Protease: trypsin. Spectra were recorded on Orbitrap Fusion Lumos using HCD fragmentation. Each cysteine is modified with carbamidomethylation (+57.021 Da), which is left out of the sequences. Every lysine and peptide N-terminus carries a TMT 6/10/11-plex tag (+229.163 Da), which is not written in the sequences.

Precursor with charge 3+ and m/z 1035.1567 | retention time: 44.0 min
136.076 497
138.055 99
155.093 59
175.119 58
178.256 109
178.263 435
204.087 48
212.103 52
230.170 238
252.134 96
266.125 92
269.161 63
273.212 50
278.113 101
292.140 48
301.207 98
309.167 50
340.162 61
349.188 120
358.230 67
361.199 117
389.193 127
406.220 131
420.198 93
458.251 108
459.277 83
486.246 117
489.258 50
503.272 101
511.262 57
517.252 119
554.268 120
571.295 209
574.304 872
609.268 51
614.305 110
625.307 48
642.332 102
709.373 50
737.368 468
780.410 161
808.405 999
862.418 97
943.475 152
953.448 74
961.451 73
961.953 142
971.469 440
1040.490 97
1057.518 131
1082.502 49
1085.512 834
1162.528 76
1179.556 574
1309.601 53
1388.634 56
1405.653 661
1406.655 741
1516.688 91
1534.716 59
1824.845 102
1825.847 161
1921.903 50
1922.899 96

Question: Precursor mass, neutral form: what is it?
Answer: 3102.448 Da, the result of (m/z minus 1.00728) times 3.

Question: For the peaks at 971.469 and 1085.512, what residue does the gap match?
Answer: Gap 114.043: asparagine (N), residue mass 114.043.

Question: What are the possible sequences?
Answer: AGTDYAYNPPPGHQPEPGYGYAPNQGR
Match probability: 0.99

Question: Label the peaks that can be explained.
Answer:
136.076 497 Y immonium
138.055 99 none
155.093 59 none
175.119 58 y1
178.256 109 none
178.263 435 none
204.087 48 none
212.103 52 internal NP
230.170 238 cleaved tag
252.134 96 internal PPG
266.125 92 internal HQ
269.161 63 none
273.212 50 a1
278.113 101 internal YN
292.140 48 internal PGH
301.207 98 b1
309.167 50 none
340.162 61 internal PNQ
349.188 120 internal PPPG
358.230 67 b2
361.199 117 none
389.193 127 internal PPGH
406.220 131 none
420.198 93 internal PGHQ
458.251 108 none
459.277 83 b3
486.246 117 internal PPPGH
489.258 50 none
503.272 101 none
511.262 57 none
517.252 119 internal PPGHQ
554.268 120 y5-NH3
571.295 209 y5
574.304 872 b4
609.268 51 internal PGYGYA
614.305 110 internal PPPGHQ
625.307 48 y6-NH3
642.332 102 y6
709.373 50 a5
737.368 468 b5
780.410 161 a6
808.405 999 b6
862.418 97 y8
943.475 152 a7
953.448 74 none
961.451 73 y18^2+
961.953 142 y18^2+ iso1
971.469 440 b7
1040.490 97 none
1057.518 131 a8
1082.502 49 y10
1085.512 834 b8
1162.528 76 y11-NH3
1179.556 574 y11
1309.601 53 none
1388.634 56 y13-NH3
1405.653 661 y13
1406.655 741 y13 iso1
1516.688 91 y14-NH3
1534.716 59 none
1824.845 102 y17
1825.847 161 y17 iso1
1921.903 50 y18
1922.899 96 y18 iso1